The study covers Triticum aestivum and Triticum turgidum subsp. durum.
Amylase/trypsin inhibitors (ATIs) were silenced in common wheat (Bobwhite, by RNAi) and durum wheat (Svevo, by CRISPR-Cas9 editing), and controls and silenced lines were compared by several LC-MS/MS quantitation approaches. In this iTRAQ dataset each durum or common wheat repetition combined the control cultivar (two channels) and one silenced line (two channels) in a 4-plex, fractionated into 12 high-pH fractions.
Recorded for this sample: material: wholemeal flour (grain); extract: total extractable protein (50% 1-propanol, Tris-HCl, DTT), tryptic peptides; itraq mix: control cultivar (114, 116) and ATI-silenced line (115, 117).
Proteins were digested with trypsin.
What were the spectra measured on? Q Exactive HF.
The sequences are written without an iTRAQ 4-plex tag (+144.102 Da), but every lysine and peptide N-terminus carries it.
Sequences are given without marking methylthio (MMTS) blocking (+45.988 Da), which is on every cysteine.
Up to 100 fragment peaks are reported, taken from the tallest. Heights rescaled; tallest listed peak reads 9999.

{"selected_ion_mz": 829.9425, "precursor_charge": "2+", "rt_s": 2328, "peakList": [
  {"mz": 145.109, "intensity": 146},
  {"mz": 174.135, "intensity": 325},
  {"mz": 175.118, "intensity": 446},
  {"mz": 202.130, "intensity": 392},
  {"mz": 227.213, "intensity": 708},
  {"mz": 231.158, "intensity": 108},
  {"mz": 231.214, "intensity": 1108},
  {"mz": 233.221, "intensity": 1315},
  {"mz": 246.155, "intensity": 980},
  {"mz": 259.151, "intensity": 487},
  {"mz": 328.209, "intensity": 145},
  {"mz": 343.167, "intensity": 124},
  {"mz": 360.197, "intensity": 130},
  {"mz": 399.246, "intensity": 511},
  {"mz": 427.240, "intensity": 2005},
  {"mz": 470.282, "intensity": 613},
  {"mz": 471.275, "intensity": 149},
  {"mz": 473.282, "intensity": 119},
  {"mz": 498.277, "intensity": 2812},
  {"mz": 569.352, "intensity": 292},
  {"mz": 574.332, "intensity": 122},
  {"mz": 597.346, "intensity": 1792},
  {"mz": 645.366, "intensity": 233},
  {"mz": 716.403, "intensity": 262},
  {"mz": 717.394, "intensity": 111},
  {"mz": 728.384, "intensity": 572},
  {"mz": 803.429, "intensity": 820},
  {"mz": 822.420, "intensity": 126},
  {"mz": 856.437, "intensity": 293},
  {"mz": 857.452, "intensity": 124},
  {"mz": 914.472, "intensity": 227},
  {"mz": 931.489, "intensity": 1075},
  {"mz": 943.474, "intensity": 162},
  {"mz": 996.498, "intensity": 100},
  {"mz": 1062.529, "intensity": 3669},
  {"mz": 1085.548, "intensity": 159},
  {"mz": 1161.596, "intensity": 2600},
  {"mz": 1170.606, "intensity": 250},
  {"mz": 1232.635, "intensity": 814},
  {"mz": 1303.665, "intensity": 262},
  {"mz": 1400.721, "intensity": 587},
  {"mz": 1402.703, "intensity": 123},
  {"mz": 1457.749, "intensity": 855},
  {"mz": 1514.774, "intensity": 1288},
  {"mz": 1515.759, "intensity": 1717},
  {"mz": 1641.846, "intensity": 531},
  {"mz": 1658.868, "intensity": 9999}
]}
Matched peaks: intact tag at 145.109, a1 at 174.135, y1 at 175.118, b1 at 202.130, a2 at 231.158, y2 at 246.155, b2 at 259.151, a3 at 328.209, y3-17 at 343.167, y3 at 360.197, a4 at 399.246, b4 at 427.240, a5 at 470.282, y4 at 473.282, b5 at 498.277, a6 at 569.352, y5 at 574.332, b6 at 597.346, y6 at 645.366, y7 at 716.403, b7 at 728.384, y8 at 803.429, b8 at 856.437, y9-17 at 914.472, y9 at 931.489, b9 at 943.474, b10-18 at 996.498, y10 at 1062.529, b11 at 1085.548, y11 at 1161.596, y12 at 1232.635, y13 at 1303.665, y14 at 1400.721, y15 at 1457.749, precursor at 1658.868
Possible identities:
1. GGPAAVMQSAATLNAR: 99%
Calculated monoisotopic mass: 1657.8692 Da
Mass error: +0.8 ppm
Matched intensity: 82%
Bond coverage: 15 of 15
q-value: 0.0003
Neutral mass: 1657.870 Da